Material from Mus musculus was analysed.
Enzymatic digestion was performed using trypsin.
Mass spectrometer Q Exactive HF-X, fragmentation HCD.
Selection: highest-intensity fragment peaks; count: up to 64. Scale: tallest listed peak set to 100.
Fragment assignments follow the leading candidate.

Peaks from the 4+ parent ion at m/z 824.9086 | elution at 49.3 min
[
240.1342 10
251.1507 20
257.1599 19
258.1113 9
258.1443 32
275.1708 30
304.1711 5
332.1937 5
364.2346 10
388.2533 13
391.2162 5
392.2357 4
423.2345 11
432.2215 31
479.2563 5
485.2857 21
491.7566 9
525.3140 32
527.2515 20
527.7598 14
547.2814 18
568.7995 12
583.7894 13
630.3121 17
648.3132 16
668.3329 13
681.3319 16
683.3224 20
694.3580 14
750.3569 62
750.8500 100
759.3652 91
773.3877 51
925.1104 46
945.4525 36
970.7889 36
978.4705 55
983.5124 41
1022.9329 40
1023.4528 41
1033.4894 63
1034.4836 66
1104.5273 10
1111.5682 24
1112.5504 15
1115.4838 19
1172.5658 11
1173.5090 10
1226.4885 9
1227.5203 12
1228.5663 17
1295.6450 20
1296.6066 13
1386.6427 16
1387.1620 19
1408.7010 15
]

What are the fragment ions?
773.3877 (b12++), 983.5124 (y8), 258.1443 (y2-NH3), 525.3140 (y4), 275.1708 (y2), 1111.5682 (y9), 527.2515 (b8++), 257.1599 (y2-H2O), 547.2814 (y9-H2O++), 630.3121 (y16+++), 1386.6427 (b23++), 681.3319 (b5), 648.3132 (b10++), 1408.7010 (b11), 583.7894 (b9++), 668.3329 (y11++), 388.2533 (y3), 364.2346 (LHL internal), 479.2563 (LDHI internal), 304.1711 (b2)

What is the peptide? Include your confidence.
* FRTFEEKDIELHLESSSHQETLDHIQK: 0.99

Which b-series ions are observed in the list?
b2, b5, b8, b9, b10, b11, b12 and b23.

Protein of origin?
DBIRD complex subunit ZNF326 (Znf326, O88291), residues 319 to 345 (not unique: other genes encoding it, 1).